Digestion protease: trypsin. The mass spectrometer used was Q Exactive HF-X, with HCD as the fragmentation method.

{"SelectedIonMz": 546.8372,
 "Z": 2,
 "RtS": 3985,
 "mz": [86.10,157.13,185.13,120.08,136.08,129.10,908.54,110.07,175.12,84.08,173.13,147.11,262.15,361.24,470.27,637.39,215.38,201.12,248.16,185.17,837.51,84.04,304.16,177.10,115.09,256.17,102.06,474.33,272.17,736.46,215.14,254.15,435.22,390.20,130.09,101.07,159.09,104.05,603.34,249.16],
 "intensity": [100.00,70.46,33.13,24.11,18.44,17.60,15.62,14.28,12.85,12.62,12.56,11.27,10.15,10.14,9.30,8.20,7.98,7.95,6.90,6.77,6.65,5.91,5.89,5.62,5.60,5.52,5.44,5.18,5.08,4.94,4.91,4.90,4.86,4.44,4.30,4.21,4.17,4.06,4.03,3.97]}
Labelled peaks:
y1+ +K	147.11
y2+ +T	248.16
y3+ +L	361.24
y4+ +I	474.33
y5+ +Y	637.39
y6+ +V	736.46
y7+ +T	837.51
y8+ +A	908.54
b2+ +AI	185.13
b3+ +A	256.17
y1-H2O+	129.10
y1-NH3+	130.09
a2+	157.13
internal TV-CO	173.13
internal TV	201.12
internal LT	215.14
internal ATVY	435.22
Imm-K-NH3	84.08
Imm-L/I	86.10
Imm-Y	136.08
Proposed peptides: {"AIATVYILTK": "firm, 99%"}
Precursor mass error: +0.7 ppm | Share of listed intensity explained: 71% | Backbone bonds with an ion: 8 of 9 | Neutral mass: 1091.660 Da | Stretches of unproven order: A1-I2